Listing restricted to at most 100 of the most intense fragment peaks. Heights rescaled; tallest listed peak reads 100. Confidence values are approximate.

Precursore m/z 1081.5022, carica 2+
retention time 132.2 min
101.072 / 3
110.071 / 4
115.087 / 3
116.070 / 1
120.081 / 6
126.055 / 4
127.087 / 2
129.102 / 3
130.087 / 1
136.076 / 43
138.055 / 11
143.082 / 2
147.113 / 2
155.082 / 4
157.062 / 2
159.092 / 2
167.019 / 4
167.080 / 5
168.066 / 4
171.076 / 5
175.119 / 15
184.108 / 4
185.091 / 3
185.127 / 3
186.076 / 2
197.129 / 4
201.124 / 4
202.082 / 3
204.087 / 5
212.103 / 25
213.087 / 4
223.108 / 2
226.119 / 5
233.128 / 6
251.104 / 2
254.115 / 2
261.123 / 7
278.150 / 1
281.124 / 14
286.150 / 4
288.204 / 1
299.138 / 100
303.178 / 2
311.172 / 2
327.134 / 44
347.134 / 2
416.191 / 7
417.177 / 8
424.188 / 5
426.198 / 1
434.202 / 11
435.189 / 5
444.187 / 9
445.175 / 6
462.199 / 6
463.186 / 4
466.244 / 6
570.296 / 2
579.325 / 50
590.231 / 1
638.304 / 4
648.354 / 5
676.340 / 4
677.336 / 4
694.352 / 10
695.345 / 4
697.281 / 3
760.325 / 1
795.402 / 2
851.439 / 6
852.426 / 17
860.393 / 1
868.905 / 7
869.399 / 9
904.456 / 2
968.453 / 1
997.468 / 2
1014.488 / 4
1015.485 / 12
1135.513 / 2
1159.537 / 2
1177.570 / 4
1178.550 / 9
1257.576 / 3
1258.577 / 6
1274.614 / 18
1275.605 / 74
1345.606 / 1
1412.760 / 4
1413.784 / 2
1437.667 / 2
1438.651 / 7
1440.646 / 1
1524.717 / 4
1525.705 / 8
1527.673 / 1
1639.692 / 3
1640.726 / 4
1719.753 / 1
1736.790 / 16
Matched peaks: 101.072 immonium Q, 136.076 immonium Y, 175.119 y1, 184.108 internal PN-28, 197.129 internal VP, 202.082 internal NS, 212.103 internal PN, 223.108 internal SY-28, 233.128 internal YP-28, 251.104 internal SY, 261.123 internal YP, 286.150 y2-17, 299.138 a2, 303.178 y2, 311.172 internal VPN, 327.134 b2, 424.188 internal YPY, 426.198 b3, 462.199 internal PNSY, 466.244 y3, 579.325 y4, 638.304 y10(2+), 694.352 y5, 697.281 internal PYYGTN[Deamidated], 795.402 y6, 852.426 y7, 860.393 y14-17(2+), 868.905 y14(2+), 869.399 y14(2+) 13C, 997.468 y8-18, 1015.485 y8, 1178.550 y9, 1257.576 y10-18, 1258.577 y10-17, 1275.605 y10, 1438.651 y11, 1525.705 y12, 1719.753 y14-17, 1736.790 y14
First choice: YYVPNSYPYYGTN[Deamidated]LYQR (high, 99%)
Modifications: deamidation on N13
Elemental formula: C103H136N22O30
Theoretical neutral mass: 2160.9793 Da
Matched intensity: 68%
Bond coverage: 14 of 16
Source protein: Kappa-casein (CSN3, P07498)
Species: Homo sapiens
Precursor neutral mass: 2160.990 Da

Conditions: The sample material stems from Homo sapiens. Sample conditions: material: breast tumour tissue (FFPE) spiked with super-SILAC mix. The data were collected using HCD fragmentation.